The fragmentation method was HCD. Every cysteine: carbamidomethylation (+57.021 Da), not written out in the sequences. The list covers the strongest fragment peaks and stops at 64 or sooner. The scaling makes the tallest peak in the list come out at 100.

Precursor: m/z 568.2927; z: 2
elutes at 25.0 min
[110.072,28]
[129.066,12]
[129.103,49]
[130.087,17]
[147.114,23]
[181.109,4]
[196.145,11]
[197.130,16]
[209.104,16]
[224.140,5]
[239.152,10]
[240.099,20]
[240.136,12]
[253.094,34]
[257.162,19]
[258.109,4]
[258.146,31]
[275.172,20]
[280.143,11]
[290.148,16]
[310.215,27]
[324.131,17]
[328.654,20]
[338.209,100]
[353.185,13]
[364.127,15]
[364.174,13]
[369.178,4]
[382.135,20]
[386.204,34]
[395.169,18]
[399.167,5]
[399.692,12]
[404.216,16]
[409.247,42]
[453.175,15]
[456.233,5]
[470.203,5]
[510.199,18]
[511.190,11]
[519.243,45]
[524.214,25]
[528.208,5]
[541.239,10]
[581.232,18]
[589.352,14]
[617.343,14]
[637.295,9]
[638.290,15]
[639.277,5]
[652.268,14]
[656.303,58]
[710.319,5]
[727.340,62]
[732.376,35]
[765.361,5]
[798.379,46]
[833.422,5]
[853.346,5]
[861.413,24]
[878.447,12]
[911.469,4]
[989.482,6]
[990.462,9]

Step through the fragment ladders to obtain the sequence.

The precursor ion at m/z 568.2927 carries charge 2+, so its neutral mass is 1134.571 Da.

The y series goes from the C-terminus, and its starting value is water plus a proton (19.018):
y1 147.114: +128.096 = K
y2 275.172: +128.058 = Q
y3 404.216: +129.044 = E
y4 519.243: +115.027 = D
y5 656.303: +137.060 = H
y6 727.340: +71.037 = A
y7 798.379: +71.039 = A
y8 911.469: +113.090 = L/I
Beyond the last y ion, up to the whole peptide (MH+): 224.11 = perhaps H + S (order unknown)

b series, read from the N-terminus, beginning at a proton (1.007):
b? 338.209: +337.202 = residues left unassigned
b? 409.247: +71.038 = A
b? 617.343: +208.096 = perhaps A + H (order unknown)
b? 732.376: +115.033 = D
b? 861.413: +129.037 = E
b? 989.482: +128.069 = Q
Delta mass, final b ion to full peptide (MH+ minus water): 128.09 = K

So far the sequence reads [gap 224.11]LAAHDEQK, with masses in place of the unread parts. Read L as L or I.

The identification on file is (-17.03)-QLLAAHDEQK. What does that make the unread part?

224.11 Da is (-17.03)-QL, whose residues add up to 224.116.
Its calculated mass is 1134.567 Da, and the precursor gives 1134.571.

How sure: 0.99
Fragment ions: immonium H 110.072, y1-H2O 129.103, y1-NH3 130.087, y1 147.114, internal AH-CO 181.109, a2 197.130, internal AH 209.104, internal EQ-H2O 240.099, internal HD 253.094, y2-H2O 257.162, internal EQ 258.109, y2-NH3 258.146, y2 275.172, internal AAH 280.143, a3 310.215, internal AHD 324.131, y5++ 328.654, b3 338.209, internal HDE-H2O 364.127, y6++ 364.174, internal HDE 382.135, y3-H2O 386.204, internal AAHD 395.169, y7++ 399.692, y3 404.216, b4 409.247, internal AHDE 453.175, y8++ 456.233, internal HDEQ 510.199, y4 519.243, a6 589.352, b6 617.343, y5-H2O 638.290, y5-NH3 639.277, y5 656.303, y6-NH3 710.319, y6 727.340, b7 732.376, y7 798.379, a8 833.422, b8 861.413, y8 911.469, b9 989.482